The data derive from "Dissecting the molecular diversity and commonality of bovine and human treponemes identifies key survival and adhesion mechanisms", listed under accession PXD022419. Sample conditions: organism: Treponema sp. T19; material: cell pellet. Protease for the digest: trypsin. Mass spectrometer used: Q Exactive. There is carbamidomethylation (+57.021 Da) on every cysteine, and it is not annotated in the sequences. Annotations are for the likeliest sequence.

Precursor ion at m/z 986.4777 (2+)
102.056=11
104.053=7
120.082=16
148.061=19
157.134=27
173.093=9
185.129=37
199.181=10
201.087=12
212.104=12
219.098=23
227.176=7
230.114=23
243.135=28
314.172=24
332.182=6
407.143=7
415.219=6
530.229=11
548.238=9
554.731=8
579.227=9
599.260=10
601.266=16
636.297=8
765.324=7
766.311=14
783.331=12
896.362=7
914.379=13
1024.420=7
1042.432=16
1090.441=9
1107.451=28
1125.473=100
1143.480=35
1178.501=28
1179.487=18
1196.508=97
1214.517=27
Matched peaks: y1 +E = 148.061, y2 +A = 219.098, y3 +I = 332.182, b2 +QT = 230.114, b6 = 636.297, b7 +M(ox) = 783.331, b8 +M = 914.379, b9 +Q = 1042.432, b10 +T = 1143.480, b11 +A = 1214.517, y2-18 = 201.087, y3-18 = 314.172, b2-18 = 212.104, b5-17 = 548.238, b7-18 = 765.324, b7-17 = 766.311, b8-18 = 896.362, b9-18 = 1024.420, b10-18 = 1125.473, b11-18 = 1196.508, int(AL-28) = 157.134, int(TA) = 173.093, int(AL) = 185.129, int(II-28) = 199.181, int(II) = 227.176, int(LE) = 243.135, int(M(ox)MQ) = 407.143, int(TALE) = 415.219, Imm-E = 102.056, Imm-M = 104.053, Imm-F = 120.082
Sequence: QTSFTAM(ox)MQTALEAIIAE (99%)
Calculated monoisotopic mass: 1970.9329 Da
Explained intensity: 82%
Bond coverage: 10 of 17
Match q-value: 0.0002
Precursor neutral mass: 1970.941 Da
Residues the ladder does not order: Q1-T2, S3-A6, L12-I15